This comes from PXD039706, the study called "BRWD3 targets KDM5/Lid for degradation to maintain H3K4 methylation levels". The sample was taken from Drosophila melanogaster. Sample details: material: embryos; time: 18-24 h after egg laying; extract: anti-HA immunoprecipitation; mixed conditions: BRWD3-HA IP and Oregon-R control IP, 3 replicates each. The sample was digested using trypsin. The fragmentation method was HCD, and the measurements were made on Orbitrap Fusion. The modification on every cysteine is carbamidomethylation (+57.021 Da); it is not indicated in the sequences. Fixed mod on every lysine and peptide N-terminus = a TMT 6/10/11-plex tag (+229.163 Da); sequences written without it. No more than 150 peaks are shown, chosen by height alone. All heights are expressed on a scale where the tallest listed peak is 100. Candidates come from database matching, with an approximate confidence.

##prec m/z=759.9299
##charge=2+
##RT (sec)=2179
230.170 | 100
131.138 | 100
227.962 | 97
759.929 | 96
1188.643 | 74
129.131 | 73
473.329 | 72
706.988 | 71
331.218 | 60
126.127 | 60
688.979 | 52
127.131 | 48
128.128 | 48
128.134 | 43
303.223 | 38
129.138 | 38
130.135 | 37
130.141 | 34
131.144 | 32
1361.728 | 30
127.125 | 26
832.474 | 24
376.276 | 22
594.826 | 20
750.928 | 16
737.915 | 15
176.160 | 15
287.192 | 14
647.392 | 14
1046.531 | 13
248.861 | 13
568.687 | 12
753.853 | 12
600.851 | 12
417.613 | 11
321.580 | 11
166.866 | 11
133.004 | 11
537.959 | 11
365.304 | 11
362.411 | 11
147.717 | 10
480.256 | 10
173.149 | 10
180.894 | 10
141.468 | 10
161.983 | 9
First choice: TPGTTGQSSPK (99%)
Calculated monoisotopic mass: 1517.8455 Da | Mass error: -0.2 ppm | Matched intensity: 69% | Bond coverage: 5 of 10 | Protein match: Dynein light intermediate chain (Dlic, Q9VZ20) | Precursor neutral mass: 1517.845 Da | Stretches of unproven order: P2-T5, G6-Q7
Identified fragments:
tag reporter 126.13
tag reporter 127.13
tag reporter 127.13
tag reporter 128.13
tag reporter 128.13
tag reporter 129.13
tag reporter 129.14
tag reporter 130.14
tag reporter 130.14
tag reporter 131.14
tag reporter 131.14
intact tag 230.17
a1 303.22
b1 331.22
y1 376.28
y2 473.33
y10^2+ 594.83
y4 647.39
p-H2O^2+ 750.93
p^2+ 759.93
y6 832.47
b9 1046.53
y10 1188.64